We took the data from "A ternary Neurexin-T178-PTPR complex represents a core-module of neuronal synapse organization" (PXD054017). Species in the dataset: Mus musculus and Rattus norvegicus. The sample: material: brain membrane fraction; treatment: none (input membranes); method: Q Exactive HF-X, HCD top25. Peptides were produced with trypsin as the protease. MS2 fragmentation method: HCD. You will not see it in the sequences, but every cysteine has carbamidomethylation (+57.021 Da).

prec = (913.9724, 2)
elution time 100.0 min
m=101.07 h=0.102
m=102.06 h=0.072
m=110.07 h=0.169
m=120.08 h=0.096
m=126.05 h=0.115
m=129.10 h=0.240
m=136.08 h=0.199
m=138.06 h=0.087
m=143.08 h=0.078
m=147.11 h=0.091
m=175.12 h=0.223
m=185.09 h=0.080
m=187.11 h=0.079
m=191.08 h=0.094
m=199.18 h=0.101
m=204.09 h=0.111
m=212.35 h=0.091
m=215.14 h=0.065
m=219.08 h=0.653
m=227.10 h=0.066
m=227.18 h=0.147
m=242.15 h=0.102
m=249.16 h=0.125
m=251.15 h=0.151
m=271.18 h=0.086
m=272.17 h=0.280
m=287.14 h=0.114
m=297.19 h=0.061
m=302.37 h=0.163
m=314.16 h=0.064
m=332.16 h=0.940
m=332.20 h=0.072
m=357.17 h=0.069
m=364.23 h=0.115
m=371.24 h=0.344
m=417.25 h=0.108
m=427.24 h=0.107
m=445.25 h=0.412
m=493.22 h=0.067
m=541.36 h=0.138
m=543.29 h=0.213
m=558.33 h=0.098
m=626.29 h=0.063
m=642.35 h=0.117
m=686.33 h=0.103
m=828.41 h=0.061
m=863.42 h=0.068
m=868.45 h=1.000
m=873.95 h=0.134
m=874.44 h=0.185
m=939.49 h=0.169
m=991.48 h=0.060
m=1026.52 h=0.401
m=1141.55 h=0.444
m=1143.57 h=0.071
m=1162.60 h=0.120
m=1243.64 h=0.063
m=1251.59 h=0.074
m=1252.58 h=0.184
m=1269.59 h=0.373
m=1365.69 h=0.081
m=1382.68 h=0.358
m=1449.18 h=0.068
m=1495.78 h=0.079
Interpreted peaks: 175.12 -> y1, 272.17 -> y2, 371.24 -> y3, 543.29 -> y5, 642.35 -> y6, 868.45 -> y8, 939.49 -> y9, 1026.52 -> y10, 1141.55 -> y11, 1269.59 -> y12, 1382.68 -> y13, 1495.78 -> y14, 219.08 -> b2, 332.16 -> b3, 445.25 -> b4, 558.33 -> b5, 1251.59 -> y12-H2O, 1252.58 -> y12-NH3, 626.29 -> y12-H2O++, 314.16 -> b3-H2O, 427.24 -> b4-H2O, 191.08 -> a2, 417.25 -> a4, 199.18 -> int(II-CO), 227.10 -> int(PE), 227.18 -> int(II), 242.15 -> int(LQ), 357.17 -> int(LQD), 101.07 -> immonium Q, 102.06 -> immonium E
Top hit: SMIILQDSAPEVGDVPR (0.99)
Modified residues: none
Mass error: +3.2 ppm
Cleavages seen: 13 of 16
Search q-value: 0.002